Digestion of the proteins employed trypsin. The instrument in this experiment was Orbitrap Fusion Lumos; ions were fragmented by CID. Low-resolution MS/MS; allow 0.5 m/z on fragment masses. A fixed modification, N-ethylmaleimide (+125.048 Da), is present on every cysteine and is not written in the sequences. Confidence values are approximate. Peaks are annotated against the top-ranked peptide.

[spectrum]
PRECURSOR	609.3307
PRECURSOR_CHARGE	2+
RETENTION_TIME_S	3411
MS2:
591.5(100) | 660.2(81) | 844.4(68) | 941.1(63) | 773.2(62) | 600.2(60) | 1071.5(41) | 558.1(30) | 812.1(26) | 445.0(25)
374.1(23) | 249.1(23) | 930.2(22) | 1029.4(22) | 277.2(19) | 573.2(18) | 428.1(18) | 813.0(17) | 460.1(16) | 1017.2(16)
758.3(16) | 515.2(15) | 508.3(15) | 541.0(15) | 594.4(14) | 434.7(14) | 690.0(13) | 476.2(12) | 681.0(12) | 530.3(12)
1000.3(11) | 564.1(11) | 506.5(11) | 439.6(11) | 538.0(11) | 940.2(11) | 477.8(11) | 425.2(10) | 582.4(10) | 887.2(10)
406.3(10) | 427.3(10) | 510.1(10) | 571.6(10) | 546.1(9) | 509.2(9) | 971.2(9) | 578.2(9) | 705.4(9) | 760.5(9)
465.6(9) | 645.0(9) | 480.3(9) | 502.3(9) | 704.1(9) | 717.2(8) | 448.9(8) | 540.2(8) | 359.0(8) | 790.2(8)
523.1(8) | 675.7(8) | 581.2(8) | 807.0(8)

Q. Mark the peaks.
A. 660.2 (y6); 844.4 (y8); 773.2 (y7); 600.2 (precursor-H2O(2+)); 1071.5 (b11); 558.1 (b6); 445.0 (b5); 374.1 (b4); 1029.4 (y10); 573.2 (y5); 428.1 (b5-NH3); 460.1 (y4); 758.3 (b8); 515.2 (y10(2+)); 1000.3 (b10); 887.2 (b9); 645.0 (b7); 540.2 (b6-H2O); 581.2 (y11(2+))

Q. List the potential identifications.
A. GMGQAISIELAK (prob. 99%)

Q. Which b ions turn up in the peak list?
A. b4, b5, b6, b7, b8, b9, b10 and b11.

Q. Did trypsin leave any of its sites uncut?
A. It has none.

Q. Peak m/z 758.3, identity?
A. The identity of the m/z 758.3 peak is b8: the first 8 residues (GMGQAISI), charge 1+.

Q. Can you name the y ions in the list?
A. y4, y5, y6, y7, y8, y10 and y11.